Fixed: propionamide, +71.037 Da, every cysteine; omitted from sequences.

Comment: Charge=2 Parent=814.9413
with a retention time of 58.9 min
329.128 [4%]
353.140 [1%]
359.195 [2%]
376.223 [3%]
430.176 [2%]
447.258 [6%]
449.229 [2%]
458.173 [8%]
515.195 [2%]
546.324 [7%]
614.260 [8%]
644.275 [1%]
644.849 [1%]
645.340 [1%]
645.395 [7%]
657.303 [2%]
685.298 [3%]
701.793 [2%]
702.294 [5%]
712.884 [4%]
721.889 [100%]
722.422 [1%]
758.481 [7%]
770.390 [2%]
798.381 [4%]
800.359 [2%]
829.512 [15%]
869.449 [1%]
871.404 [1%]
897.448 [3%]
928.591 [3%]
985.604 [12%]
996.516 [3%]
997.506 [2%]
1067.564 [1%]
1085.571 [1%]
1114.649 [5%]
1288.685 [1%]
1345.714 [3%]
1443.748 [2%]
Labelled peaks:
mz,ion
329.128,int(PGC)
359.195,y_3-17
376.223,y_3
447.258,y_4
458.173,int(PGCE)
515.195,int(PGCEG)
546.324,y_5
614.260,int(PGCEGV)
644.275,b_6
644.849,y_12(2+)
645.395,y_6
712.884,y_14-18(2+)
721.889,y_14(2+)
758.481,y_7
800.359,b_8
829.512,y_8
871.404,b_9
928.591,y_9
985.604,y_10
1114.649,y_11
1288.685,y_12
1345.714,y_13
Matches: {"SVPGCEGVALVVAQTK": "99%"}
Molecular formula: C70H121N19O23S
Calculated monoisotopic mass: 1627.8603 Da
Precursor mass error: +4.7 ppm
Backbone bonds with an ion: 12 of 15
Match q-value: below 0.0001
Protein match: IgGFc-binding protein (FCGBP, Q9Y6R7)
Location: 350-365
Species: Homo sapiens
Precursor neutral mass: 1627.868 Da
Stretches of unproven order: S1-V2, Q14-K16

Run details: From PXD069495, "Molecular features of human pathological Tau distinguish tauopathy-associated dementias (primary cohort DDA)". Taxonomy: Homo sapiens. The sample: material: cerebral cortex; clinical group: Alzheimer disease; extract: sarkosyl-insoluble fraction. Protease for the digest: trypsin. The peptides were measured on timsTOF Pro.